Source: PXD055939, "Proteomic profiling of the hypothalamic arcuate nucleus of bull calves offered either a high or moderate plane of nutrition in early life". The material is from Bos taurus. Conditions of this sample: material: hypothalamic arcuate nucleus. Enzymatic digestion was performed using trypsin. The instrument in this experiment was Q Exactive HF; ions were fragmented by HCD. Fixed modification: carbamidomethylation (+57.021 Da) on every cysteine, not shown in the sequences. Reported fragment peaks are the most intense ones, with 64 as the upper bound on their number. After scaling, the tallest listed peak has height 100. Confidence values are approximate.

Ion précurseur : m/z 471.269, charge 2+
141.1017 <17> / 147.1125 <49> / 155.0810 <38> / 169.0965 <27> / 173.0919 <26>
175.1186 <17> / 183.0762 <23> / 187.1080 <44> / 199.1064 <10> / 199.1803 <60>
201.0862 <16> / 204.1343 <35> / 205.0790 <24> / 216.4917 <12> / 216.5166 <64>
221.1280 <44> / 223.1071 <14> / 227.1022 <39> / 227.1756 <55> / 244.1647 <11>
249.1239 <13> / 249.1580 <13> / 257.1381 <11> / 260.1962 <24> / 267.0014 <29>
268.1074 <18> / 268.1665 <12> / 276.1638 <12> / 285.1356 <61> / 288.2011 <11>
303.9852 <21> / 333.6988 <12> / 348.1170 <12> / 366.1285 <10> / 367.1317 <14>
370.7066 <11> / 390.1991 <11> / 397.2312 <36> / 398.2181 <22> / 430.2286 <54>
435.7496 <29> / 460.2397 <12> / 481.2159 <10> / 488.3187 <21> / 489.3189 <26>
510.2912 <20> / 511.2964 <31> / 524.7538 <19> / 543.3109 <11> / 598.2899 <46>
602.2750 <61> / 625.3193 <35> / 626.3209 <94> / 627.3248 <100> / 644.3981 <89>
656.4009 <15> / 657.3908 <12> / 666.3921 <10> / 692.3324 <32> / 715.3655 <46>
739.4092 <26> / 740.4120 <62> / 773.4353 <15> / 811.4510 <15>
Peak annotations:
147.1125: y1
187.1080: y2-NH3
204.1343: y2
257.1381: a2
285.1356: b2
397.2312: y7++
398.2181: b3
430.2286: y4
511.2964: b4
543.3109: y5
656.4009: y6
Candidate: FHIIPEGK isolated at M+1
Estimated confidence: highly likely, 85%
Alternative assignments: LLLPDNEK [less likely, 10%]
The fragments do not clearly separate these candidates.
Modified residues: none | Matched intensity: 20% | Residues whose order the peaks leave open: P5-E6